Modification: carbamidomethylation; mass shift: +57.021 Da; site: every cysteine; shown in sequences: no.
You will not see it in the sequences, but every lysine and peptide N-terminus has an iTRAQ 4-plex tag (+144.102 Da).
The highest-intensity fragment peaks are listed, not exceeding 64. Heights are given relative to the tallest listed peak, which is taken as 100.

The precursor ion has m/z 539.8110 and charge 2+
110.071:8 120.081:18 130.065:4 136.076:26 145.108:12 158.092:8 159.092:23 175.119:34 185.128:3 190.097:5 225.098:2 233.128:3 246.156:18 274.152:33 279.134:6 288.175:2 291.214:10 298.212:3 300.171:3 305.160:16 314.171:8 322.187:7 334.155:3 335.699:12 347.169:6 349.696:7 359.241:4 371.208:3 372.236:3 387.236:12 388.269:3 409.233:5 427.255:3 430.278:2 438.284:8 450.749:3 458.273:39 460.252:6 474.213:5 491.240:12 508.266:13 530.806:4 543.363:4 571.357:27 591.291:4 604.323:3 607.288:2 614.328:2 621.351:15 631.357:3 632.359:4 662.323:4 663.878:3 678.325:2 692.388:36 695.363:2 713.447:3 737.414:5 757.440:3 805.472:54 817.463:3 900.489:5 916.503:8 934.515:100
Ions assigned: 120.081 is imm. F, 145.108 is tag ion, 158.092 is y_1-NH3, 159.092 is imm. W, 175.119 is y_1, 185.128 is IA internal, 246.156 is a_1, 274.152 is b_1, 298.212 is IAL internal, 300.171 is LW internal, 305.160 is y_2-NH3, 322.187 is y_2, 334.155 is WF internal, 359.241 is a_2, 371.208 is ALW internal, 387.236 is b_2, 430.278 is a_3, 458.273 is b_3, 491.240 is y_3-NH3, 508.266 is y_3, 530.806 is prec-H2O++, 543.363 is a_4, 571.357 is b_4, 604.323 is y_4-NH3, 621.351 is y_4, 692.388 is y_5, 757.440 is b_5, 805.472 is y_6
Candidates, best first:
#1 EIALWFR, 99%
Formula: C50[13C]3H79N12[15N]O11 | Calculated monoisotopic mass: 1077.6093 Da | Precursor mass error: -1.7 ppm | Explained intensity: 59% | Cleavages seen: 6 of 6 | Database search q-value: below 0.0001 | Observed mass: 1077.607 Da | Order not fixed by the main ion series: none

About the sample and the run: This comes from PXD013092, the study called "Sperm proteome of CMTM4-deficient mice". Sample source (organism): Mus musculus. Experimental condition: material: sperm; itraq mix: Cmtm4 knockout and wild type. The digestion used trypsin. Measured on Q Exactive.